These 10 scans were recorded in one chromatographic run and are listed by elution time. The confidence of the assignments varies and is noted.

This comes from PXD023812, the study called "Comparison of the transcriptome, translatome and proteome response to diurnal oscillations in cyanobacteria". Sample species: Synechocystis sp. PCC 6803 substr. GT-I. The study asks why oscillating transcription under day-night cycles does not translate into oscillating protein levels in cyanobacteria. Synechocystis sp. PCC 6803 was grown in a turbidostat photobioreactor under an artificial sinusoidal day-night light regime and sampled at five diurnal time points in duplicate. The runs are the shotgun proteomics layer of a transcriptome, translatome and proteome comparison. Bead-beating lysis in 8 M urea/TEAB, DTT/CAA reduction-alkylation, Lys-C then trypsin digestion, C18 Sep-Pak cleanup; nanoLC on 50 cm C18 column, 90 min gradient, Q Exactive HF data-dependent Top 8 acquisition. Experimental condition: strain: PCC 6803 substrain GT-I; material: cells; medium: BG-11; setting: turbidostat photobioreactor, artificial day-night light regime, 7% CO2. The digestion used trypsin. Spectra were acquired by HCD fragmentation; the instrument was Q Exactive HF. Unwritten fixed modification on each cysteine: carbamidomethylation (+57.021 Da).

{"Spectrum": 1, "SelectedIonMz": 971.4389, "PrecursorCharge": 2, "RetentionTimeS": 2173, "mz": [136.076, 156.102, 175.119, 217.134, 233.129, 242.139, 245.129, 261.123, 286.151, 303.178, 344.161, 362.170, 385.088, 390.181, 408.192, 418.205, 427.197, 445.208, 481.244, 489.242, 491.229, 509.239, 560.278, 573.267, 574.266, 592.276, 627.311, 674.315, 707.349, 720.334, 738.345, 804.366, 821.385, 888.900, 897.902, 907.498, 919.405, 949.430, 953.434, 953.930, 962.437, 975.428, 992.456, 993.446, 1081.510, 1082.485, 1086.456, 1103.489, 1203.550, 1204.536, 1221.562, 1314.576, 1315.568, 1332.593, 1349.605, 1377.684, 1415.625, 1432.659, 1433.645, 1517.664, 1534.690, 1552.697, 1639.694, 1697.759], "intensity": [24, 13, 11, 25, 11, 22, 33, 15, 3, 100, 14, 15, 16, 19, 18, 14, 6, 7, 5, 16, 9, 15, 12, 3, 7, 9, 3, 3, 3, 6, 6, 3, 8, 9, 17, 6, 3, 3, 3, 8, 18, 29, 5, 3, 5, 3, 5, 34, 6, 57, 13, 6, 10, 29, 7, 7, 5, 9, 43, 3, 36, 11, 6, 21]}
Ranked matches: none found
Neutral mass: 1940.863 Da

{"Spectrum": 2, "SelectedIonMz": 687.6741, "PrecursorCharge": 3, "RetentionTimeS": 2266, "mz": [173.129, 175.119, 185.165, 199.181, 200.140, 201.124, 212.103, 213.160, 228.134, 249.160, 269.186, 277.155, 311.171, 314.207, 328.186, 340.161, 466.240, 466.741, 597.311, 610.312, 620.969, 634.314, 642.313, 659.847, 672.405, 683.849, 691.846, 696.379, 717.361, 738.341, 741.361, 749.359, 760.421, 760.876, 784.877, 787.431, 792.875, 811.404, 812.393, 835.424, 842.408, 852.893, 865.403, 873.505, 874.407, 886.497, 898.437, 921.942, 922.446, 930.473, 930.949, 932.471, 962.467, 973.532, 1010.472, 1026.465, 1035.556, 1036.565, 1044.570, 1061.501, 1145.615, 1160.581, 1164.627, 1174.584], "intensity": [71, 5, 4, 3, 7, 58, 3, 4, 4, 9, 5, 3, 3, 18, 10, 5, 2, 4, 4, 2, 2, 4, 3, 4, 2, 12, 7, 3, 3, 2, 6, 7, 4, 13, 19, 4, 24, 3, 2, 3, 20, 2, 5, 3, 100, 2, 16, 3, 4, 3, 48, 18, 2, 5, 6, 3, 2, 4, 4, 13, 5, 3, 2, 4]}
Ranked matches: not identified
Neutral mass: 2060.000 Da

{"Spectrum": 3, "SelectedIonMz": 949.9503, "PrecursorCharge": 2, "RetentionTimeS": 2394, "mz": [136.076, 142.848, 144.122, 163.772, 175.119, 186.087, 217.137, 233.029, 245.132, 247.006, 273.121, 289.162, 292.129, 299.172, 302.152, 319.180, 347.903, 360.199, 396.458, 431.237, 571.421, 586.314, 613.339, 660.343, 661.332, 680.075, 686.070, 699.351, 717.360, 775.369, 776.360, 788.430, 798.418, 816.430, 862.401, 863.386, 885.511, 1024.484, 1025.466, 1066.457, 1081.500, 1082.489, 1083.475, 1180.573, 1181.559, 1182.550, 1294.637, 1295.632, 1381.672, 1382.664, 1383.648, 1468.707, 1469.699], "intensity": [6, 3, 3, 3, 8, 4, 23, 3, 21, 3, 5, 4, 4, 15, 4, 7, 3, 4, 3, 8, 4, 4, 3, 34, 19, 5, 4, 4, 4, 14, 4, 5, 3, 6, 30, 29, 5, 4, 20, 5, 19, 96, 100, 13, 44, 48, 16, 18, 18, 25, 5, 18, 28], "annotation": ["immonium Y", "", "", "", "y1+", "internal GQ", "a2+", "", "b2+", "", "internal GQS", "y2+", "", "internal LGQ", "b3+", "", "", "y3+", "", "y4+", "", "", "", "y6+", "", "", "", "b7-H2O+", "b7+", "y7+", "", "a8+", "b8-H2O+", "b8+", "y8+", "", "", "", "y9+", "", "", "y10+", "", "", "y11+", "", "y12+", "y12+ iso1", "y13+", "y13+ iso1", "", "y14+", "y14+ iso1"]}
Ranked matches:
1) MLGQSSLVGYSN(+0.98)TQAANR isolated at M+1 - 70%
2) MLGQSSLVGYSN(+0.98)TQ(+0.98)AANR - 10%
3) another sequence or form - 20%
Neutral mass: 1897.886 Da (M+1 peak)

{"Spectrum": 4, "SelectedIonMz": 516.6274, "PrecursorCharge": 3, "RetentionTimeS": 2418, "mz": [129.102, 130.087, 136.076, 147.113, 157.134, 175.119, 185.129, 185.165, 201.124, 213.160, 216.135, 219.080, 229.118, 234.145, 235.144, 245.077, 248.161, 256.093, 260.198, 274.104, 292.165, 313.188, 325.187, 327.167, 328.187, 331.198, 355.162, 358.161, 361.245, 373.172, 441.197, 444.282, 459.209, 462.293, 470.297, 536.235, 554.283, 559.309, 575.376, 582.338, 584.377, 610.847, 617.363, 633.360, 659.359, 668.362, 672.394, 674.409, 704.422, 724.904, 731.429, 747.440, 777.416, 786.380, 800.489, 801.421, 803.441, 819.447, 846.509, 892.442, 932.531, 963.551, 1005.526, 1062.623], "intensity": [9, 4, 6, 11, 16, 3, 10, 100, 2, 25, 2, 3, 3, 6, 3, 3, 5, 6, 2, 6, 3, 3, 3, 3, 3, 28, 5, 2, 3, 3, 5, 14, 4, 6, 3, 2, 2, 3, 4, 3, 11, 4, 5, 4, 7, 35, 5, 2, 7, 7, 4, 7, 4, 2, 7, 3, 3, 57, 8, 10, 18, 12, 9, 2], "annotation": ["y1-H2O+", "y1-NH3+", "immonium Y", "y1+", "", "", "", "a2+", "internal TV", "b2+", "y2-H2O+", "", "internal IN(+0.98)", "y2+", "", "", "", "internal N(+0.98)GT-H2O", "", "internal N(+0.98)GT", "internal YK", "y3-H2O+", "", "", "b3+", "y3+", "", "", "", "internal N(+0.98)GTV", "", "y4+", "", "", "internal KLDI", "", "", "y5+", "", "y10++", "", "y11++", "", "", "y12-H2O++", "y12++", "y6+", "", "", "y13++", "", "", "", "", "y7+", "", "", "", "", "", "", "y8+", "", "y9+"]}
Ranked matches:
1) VIN(+0.98)GTVYKLDIPSK - 99%
Elemental formula: C71H118N16O22; Matched intensity: 58%; Backbone bonds with an ion: 13 of 13; Neutral mass: 1546.860 Da

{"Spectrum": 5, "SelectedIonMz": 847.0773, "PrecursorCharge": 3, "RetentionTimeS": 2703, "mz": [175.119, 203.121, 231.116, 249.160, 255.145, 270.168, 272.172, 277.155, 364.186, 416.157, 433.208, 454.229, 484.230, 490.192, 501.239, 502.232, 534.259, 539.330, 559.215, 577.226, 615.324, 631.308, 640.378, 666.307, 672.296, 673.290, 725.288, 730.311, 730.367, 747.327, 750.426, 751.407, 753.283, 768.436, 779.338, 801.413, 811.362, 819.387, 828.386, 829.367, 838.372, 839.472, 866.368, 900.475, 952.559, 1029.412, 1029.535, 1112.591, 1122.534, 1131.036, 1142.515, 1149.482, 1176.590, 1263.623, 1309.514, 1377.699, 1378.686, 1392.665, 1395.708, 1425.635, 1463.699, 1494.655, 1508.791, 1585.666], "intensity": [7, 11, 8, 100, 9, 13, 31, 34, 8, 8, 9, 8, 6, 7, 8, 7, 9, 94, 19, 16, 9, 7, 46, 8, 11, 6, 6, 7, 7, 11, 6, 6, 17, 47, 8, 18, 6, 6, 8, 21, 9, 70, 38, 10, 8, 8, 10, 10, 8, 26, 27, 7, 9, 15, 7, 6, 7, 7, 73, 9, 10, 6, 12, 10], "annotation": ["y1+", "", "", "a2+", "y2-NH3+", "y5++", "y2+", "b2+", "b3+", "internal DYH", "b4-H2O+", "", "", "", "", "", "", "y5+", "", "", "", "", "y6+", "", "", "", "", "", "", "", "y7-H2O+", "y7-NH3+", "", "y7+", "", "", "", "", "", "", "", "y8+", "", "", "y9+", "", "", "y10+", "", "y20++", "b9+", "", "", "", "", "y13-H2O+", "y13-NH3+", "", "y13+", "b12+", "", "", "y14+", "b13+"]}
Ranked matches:
1) YLSSYDYHLPADCIAQTPAVPR isolated at M+2 - 99%
Elemental formula: C114H169N29O35S; Matched intensity: 63%; Backbone bonds with an ion: 12 of 21; Neutral mass: 2538.210 Da (M+2 peak)

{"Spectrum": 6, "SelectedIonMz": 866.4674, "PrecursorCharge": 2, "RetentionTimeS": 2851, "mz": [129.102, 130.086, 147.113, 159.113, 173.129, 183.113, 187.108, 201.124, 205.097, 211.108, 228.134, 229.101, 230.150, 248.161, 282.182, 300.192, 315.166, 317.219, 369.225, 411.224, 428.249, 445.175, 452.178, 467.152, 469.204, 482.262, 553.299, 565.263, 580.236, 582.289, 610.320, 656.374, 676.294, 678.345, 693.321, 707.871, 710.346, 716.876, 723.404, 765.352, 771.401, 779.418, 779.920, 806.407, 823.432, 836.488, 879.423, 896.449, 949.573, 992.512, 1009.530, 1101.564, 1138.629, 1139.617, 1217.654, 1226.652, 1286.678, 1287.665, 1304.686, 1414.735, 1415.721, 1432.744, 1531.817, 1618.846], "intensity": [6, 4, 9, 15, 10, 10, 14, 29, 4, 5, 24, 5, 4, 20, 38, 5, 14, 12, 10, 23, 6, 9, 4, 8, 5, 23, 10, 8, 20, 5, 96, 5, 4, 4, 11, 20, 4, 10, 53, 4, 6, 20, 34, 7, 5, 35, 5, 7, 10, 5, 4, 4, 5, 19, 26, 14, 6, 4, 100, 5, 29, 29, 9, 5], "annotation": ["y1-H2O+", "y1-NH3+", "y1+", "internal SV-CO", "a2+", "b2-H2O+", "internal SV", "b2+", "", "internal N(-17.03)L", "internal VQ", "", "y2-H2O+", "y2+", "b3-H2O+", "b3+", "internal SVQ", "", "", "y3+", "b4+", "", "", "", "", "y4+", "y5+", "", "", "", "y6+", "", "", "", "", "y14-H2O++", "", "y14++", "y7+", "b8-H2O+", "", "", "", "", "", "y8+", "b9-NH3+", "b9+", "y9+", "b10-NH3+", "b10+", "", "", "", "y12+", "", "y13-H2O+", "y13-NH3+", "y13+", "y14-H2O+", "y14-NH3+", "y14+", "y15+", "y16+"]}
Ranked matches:
1) ISVQSNGN(-17.03)LLIGAAYTK - 35%
2) ISVQSN(-17.03)GNLLIGAAYTK - 35%
3) another sequence or form - 30%
Neutral mass: 1730.920 Da

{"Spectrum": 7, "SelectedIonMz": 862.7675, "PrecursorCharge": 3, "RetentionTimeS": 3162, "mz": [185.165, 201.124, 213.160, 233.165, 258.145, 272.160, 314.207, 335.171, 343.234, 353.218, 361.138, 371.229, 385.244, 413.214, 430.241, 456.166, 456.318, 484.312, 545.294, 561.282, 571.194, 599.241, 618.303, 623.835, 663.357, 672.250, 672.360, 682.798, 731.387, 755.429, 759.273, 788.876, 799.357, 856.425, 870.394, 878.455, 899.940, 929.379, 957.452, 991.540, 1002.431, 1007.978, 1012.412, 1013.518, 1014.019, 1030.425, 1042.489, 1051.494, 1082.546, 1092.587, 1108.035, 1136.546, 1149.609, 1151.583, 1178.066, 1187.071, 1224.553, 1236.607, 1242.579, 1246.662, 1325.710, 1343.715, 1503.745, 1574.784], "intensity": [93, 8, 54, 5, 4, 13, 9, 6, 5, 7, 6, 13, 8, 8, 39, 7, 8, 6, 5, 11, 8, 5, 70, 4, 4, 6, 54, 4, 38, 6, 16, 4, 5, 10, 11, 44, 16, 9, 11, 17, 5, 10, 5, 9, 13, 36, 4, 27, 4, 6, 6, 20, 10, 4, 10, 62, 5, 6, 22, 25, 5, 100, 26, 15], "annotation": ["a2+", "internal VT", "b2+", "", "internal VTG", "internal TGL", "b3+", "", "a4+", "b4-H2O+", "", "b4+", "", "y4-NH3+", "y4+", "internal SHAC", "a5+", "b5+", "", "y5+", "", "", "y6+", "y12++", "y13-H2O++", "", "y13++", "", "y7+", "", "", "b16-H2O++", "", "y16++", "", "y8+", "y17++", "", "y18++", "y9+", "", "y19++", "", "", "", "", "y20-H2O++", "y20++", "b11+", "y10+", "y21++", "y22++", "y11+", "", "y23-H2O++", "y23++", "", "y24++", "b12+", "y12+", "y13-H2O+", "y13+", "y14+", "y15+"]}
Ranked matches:
1) IVTGLSTN(+0.98)SHACPPGTLFIGMPGTR isolated at M+1 - 90%
Elemental formula: C112H181N31O35S2; Matched intensity: 84%; Backbone bonds with an ion: 21 of 24; Neutral mass: 2585.281 Da (M+1 peak)

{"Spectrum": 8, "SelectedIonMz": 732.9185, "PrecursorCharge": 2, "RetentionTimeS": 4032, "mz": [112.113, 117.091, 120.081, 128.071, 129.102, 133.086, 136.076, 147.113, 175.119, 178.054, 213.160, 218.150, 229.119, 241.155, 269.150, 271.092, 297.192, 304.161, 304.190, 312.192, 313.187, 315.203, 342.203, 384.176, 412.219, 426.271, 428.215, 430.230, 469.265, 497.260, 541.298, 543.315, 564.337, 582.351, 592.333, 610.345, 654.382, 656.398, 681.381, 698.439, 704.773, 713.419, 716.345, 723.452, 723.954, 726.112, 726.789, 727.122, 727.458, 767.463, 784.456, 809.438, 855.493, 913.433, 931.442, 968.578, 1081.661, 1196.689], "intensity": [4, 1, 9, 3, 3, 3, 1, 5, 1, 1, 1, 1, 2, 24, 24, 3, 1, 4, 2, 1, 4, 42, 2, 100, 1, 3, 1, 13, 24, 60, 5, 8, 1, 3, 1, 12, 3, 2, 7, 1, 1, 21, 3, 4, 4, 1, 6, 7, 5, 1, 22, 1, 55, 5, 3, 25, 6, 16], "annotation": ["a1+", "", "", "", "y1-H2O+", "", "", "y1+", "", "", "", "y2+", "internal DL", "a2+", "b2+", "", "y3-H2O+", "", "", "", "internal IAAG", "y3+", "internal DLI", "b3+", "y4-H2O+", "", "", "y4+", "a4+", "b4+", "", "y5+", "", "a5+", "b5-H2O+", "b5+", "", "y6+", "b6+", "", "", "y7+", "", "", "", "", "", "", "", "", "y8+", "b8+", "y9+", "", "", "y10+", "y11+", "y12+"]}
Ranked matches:
1) (+26.02)-IEDLIAAGIIDPAK - 90%
Matched intensity: 85%; Backbone bonds with an ion: 12 of 13; Neutral mass: 1463.822 Da

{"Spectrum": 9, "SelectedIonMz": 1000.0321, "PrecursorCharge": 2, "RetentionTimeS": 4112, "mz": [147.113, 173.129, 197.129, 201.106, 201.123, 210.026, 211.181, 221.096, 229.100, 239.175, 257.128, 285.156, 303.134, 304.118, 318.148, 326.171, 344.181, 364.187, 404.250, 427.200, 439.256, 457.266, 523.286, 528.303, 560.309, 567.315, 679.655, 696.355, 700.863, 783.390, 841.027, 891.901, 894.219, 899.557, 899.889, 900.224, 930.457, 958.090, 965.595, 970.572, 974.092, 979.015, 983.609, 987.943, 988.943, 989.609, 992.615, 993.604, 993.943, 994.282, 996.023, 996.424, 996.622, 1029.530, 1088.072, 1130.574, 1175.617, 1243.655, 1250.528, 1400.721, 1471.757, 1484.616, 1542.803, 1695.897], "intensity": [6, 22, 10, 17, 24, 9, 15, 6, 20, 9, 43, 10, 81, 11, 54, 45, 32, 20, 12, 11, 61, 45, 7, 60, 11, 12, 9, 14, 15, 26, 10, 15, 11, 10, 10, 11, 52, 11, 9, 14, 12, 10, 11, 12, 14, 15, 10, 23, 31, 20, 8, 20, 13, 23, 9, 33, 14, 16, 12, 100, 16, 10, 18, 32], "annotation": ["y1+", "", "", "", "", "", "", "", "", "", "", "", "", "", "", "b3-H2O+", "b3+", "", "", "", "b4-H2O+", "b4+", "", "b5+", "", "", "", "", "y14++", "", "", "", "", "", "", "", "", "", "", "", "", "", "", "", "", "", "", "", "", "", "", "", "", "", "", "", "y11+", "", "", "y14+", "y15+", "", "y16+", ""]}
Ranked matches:
1) (+27.99)-TLTIAAPGAASMQLAENALK - 20%
2) TLT(+27.99)IAAPGAASMQLAENALK - 15%
3) another sequence or form - 65%
Neutral mass: 1998.050 Da

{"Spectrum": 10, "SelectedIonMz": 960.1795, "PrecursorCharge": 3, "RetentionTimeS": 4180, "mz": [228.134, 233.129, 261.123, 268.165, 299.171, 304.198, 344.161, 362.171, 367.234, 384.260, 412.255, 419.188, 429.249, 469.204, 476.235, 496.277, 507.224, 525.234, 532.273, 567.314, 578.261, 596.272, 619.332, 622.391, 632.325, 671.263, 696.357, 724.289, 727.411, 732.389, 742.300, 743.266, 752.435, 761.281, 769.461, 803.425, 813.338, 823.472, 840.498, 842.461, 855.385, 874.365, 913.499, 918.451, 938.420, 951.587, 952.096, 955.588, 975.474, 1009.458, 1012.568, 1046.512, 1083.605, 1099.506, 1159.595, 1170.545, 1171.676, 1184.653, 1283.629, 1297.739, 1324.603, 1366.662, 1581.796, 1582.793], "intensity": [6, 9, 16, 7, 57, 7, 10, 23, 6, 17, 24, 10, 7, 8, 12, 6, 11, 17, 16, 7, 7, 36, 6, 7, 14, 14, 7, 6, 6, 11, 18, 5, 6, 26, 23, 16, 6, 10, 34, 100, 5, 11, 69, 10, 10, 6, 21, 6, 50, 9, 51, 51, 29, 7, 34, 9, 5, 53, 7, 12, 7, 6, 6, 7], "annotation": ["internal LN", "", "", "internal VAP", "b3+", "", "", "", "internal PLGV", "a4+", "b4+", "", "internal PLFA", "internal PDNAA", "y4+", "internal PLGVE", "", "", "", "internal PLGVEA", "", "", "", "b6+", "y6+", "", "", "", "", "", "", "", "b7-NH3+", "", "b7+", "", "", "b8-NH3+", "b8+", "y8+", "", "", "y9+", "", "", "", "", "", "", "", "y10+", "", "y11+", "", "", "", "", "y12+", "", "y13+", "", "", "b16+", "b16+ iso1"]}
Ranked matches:
1) ALNLPLFAPDNAASN(+0.98)AITAVAPLGVEAEK - 70%
2) ALNLPLFAPDN(+0.98)AASNAITAVAPLGVEAEK - 10%
3) another sequence or form - 20%
Neutral mass: 2877.517 Da